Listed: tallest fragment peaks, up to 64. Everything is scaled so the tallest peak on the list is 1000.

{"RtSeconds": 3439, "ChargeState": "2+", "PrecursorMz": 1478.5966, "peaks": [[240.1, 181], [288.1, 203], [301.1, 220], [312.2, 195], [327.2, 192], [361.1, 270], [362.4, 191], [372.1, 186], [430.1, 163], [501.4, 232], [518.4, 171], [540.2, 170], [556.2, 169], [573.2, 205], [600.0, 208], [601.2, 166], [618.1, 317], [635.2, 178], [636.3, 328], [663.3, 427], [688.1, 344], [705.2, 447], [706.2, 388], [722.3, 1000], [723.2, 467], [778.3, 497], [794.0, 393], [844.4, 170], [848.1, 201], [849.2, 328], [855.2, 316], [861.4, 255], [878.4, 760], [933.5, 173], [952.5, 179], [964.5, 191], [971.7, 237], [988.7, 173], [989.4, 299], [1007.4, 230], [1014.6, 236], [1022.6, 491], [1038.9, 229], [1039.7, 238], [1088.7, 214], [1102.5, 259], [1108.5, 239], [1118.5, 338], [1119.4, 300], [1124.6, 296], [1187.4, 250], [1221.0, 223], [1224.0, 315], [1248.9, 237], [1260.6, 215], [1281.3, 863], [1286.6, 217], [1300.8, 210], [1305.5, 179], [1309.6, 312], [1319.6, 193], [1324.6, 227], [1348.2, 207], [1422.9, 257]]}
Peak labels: 361.1 is y3, 635.2 is y6, 722.3 is y7, 878.4 is y9, 1319.6 is y13, 301.1 is b2, 372.1 is b3, 663.3 is b5, 778.3 is b6, 849.2 is b7, 964.5 is b8, 705.2 is y7-NH3, 861.4 is y9-NH3, 989.4 is y10-NH3, 1102.5 is y11-NH3, 1305.5 is b11-H2O, 723.2 is y7 13C
Best match: HYAQYDADDDENTVAELQGVSGNCNNN (firm, 99%)
Molecular formula: C119H174N36O51S | Monoisotopic mass: 2955.1849 Da | Mass error: -2.1 ppm | Bond coverage: 11 of 26 | Measured neutral mass: 2955.179 Da | Order not shown by the fragments: H1-Y2, Q4-Y5, D9-V14, A15-Q18, G19-V20, G22-C24

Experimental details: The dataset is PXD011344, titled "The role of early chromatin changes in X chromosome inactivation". Sample: Mus musculus. Experimental condition: strain: TX1072 female embryonic stem cell line or derived clone; material: embryonic stem cell nuclear extract; extract: anti-FLAG immunoprecipitation, on-bead digest. The digestion used trypsin. MS2 spectra: HCD, acquired on Orbitrap Fusion. The fragment scans are low resolution (about ±0.5 m/z).